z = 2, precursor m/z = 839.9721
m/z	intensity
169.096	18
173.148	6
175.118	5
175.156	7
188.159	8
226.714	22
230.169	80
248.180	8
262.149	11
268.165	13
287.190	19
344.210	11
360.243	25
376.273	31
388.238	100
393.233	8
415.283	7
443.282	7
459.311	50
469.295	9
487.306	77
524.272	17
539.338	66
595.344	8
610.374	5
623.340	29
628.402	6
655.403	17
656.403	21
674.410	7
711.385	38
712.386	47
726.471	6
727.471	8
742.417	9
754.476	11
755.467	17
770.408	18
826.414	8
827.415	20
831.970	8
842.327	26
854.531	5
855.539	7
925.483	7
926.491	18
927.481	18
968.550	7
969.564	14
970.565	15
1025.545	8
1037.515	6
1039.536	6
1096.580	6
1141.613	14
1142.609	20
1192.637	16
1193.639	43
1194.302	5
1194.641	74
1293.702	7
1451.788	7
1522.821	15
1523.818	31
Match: [TMT6plex]-GTVPAVVDGDYK[TMT6plex]
Match confidence: high, 99%
PTMs: a TMT 6/10/11-plex tag on the N-terminus and a TMT 6/10/11-plex tag on K12
Molecular formula: C70[13C]8H125N15[15N]2O23
Calculated monoisotopic mass: 1677.9343 Da
Precursor error: -2.8 ppm
Matched intensity: 45%
Bonds covered: 9 of 11
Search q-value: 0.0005
Neutral mass: 1677.930 Da
Cleavage: one end was not made by the enzyme
Order taken from the database: P4-A5, G9-D10
Peak identities:
169.096	18	unassigned
173.148	6	unassigned
175.118	5	unassigned
175.156	7	unassigned
188.159	8	unassigned
226.714	22	unassigned
230.169	80	tag ion
248.180	8	unassigned
262.149	11	unassigned
268.165	13	int(VPA)
287.190	19	b1
344.210	11	unassigned
360.243	25	a2
376.273	31	y1
388.238	100	b2
393.233	8	unassigned
415.283	7	unassigned
443.282	7	unassigned
459.311	50	a3
469.295	9	b3-H2O
487.306	77	b3
524.272	17	unassigned
539.338	66	y2
595.344	8	unassigned
610.374	5	unassigned
623.340	29	unassigned
628.402	6	unassigned
655.403	17	b5
656.403	21	unassigned
674.410	7	unassigned
711.385	38	y4
712.386	47	unassigned
726.471	6	unassigned
727.471	8	unassigned
742.417	9	unassigned
754.476	11	unassigned
755.467	17	unassigned
770.408	18	unassigned
826.414	8	y5
827.415	20	unassigned
831.970	8	unassigned
842.327	26	unassigned
854.531	5	unassigned
855.539	7	unassigned
925.483	7	y6
926.491	18	unassigned
927.481	18	unassigned
968.550	7	b8
969.564	14	unassigned
970.565	15	unassigned
1025.545	8	unassigned
1037.515	6	unassigned
1039.536	6	unassigned
1096.580	6	unassigned
1141.613	14	unassigned
1142.609	20	unassigned
1192.637	16	y9
1193.639	43	unassigned
1194.302	5	unassigned
1194.641	74	unassigned
1293.702	7	unassigned
1451.788	7	unassigned
1522.821	15	unassigned
1523.818	31	unassigned

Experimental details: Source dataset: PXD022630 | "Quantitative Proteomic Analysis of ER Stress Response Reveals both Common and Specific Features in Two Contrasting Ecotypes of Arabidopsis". Organism of origin: Arabidopsis thaliana. The study compares the proteome response to endoplasmic reticulum stress, induced by tunicamycin, in seedlings of two Arabidopsis ecotypes (Col and Ler) differing in stress sensitivity, with a bzip28 bzip60 double mutant in the Col background as a further control. Untreated and treated seedlings were analysed in three biological replicates using TMT isobaric labelling, so each run holds a mix of conditions. Whole 9-day-old seedlings treated 12 h with 5 µg/mL tunicamycin or untreated; urea lysis, TCA precipitation, trypsin digestion, TMT labelling, high-pH reverse-phase fractionation, nanoLC-MS/MS on Q Exactive Plus. Proteins were proteolysed with trypsin. Fragmentation method: HCD.